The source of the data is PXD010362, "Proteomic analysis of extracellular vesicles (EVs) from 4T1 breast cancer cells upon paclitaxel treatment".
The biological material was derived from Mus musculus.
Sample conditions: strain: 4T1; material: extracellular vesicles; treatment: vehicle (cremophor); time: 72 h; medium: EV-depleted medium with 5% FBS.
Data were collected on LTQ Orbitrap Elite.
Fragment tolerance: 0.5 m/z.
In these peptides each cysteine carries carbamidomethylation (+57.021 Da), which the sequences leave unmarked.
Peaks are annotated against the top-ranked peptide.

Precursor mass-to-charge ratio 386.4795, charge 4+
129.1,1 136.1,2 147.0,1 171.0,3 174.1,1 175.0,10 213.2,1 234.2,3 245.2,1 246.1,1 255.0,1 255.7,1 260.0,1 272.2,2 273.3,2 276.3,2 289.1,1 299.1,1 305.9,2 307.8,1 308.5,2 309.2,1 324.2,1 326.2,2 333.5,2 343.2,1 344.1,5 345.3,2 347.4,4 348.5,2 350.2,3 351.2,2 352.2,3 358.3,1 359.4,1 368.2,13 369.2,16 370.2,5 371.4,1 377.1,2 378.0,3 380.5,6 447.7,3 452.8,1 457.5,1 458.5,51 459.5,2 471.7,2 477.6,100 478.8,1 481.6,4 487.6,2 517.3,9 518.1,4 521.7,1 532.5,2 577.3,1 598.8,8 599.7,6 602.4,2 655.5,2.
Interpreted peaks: no ion series assigned
Proposed sequence: unidentified
Precursor neutral mass: 1541.889 Da